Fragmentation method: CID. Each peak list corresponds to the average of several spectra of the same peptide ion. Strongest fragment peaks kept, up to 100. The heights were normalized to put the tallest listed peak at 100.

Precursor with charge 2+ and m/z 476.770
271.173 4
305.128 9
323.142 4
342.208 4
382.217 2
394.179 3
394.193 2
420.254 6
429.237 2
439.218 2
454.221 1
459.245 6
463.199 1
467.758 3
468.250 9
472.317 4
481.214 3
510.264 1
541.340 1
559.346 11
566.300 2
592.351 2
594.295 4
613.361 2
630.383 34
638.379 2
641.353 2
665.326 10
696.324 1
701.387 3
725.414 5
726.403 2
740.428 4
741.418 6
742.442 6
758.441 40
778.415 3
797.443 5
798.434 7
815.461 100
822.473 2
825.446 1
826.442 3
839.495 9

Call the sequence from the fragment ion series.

Converting the precursor at m/z 476.770 (2+) to neutral mass gives 951.525 Da.

The y ions, taken from the C-terminus, build up from water plus a proton (19.018):
y 472.317: +453.299 = a gap (residues unknown)
y 559.346: +87.029 = S
y 630.383: +71.037 = A
y 758.441: +128.058 = Q
y 815.461: +57.020 = G
MH+ - last y ion: 137.07 = H

We read the b series from the N-terminus, starting from a proton (1.007):
b 323.142: +322.135 = a gap (residues unknown)
b 394.179: +71.037 = A
b 481.214: +87.035 = S
b 594.295: +113.081 = L/I
b 665.326: +71.031 = A
b 778.415: +113.089 = L/I
From the last b ion to the whole peptide (MH+, less water): 156.11 = R

Assigned peptide HGQASLAIR, theoretical mass 951.525 Da. The ladders do not distinguish L from I.

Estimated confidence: 99%
Fragment matches: y4 at 472.317 | y5 at 559.346 | y6 at 630.383 | y7 at 758.441 | y8 at 815.461 | b3 at 323.142 | b4 at 394.179 | b5 at 481.214 | b6 at 594.295 | b7 at 665.326 | b8 at 778.415 | y2-NH3 at 271.173 | y3-NH3 at 342.208 | y5-H2O at 541.340 | y6-NH3 at 613.361 | y7-H2O at 740.428 | y7-NH3 at 741.418 | y8-H2O at 797.443 | y8-NH3 at 798.434 | b3-H2O at 305.128 | b5-H2O at 463.199 | a6 at 566.300 | precursor-H2O^2+ at 467.758 | precursor-NH3^2+ at 468.250